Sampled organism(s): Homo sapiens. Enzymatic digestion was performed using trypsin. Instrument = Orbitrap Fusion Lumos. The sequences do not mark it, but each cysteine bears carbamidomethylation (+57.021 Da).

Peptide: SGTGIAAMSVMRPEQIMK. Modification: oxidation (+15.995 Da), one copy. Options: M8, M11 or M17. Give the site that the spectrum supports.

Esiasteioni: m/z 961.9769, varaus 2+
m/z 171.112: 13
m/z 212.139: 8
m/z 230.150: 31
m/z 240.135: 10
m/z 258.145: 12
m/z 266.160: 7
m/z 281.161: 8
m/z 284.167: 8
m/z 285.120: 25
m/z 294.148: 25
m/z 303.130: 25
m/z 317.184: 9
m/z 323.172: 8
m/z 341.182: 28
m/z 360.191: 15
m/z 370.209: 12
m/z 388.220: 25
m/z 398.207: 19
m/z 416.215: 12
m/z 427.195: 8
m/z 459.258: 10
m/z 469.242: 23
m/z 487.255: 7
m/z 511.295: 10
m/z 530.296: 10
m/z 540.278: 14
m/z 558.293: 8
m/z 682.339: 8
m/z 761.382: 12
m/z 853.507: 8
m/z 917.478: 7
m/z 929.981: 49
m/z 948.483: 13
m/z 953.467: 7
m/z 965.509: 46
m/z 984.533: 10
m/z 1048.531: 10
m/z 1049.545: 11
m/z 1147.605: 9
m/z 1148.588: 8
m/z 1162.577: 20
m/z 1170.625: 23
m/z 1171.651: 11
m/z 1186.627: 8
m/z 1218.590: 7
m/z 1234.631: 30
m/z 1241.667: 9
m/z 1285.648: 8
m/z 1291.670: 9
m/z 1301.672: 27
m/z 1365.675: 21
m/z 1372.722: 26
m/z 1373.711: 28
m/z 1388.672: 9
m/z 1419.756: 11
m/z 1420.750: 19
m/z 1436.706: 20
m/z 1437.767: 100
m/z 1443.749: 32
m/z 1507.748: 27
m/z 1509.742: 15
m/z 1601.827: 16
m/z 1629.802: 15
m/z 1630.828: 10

It is M17, and not M11, that fits y2 at 294.148, b12 at 1162.577 and b16 at 1629.802. What is seen for y2 at 294.148, b12 at 1162.577 and y10 at 1234.631 fits M17 and does not fit M8. It is on M17, making the peptide SGTGIAAMSVMRPEQIM[+15.9949]K.

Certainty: 99%
What each peak is: y2-64 = 230.15, b4-18 = 285.12, y2 = 294.15, b4 = 303.13, a5 = 388.22, b5-18 = 398.21, b5 = 416.22, a6 = 459.26, b6-18 = 469.24, b6 = 487.26, a7 = 530.30, b7-18 = 540.28, b7 = 558.29, y6 = 761.38, y7 = 917.48, p-64^2 = 929.98, p-17^2 = 953.47, y8-64 = 984.53, y8 = 1048.53, y9 = 1147.61, b12 = 1162.58, y10 = 1234.63, y11-64 = 1301.67, y11 = 1365.68, b14 = 1388.67, y12 = 1436.71, y13-64 = 1443.75, y13 = 1507.75, a16 = 1601.83, b16 = 1629.80